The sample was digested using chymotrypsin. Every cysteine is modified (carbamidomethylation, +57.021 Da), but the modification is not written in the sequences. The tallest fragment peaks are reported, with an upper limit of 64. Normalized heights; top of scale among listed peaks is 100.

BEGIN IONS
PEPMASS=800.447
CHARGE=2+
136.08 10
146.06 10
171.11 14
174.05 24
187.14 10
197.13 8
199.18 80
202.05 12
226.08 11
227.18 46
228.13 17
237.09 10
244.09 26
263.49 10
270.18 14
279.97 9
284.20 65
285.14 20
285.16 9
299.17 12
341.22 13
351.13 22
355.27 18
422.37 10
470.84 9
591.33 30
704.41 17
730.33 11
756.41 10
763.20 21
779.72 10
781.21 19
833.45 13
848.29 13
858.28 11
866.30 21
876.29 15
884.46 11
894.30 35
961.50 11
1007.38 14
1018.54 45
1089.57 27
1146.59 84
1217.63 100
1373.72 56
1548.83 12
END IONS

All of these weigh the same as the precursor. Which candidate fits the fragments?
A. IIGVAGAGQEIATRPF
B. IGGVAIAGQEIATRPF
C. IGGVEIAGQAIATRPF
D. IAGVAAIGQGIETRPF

The answer is A.

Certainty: firm, 99%
Assigned peaks: 171.11 int(IG) | 199.18 a2 | 227.18 b2 | 228.13 int(GVA) | 270.18 int(IGV) | 284.20 b3 | 285.16 int(GVAG) | 299.17 int(VAGA) | 341.22 int(IGVA) | 591.33 y5 | 704.41 y6 | 833.45 y7 | 961.50 y8 | 1018.54 y9 | 1089.57 y10 | 1146.59 y11 | 1217.63 y12 | 1373.72 y14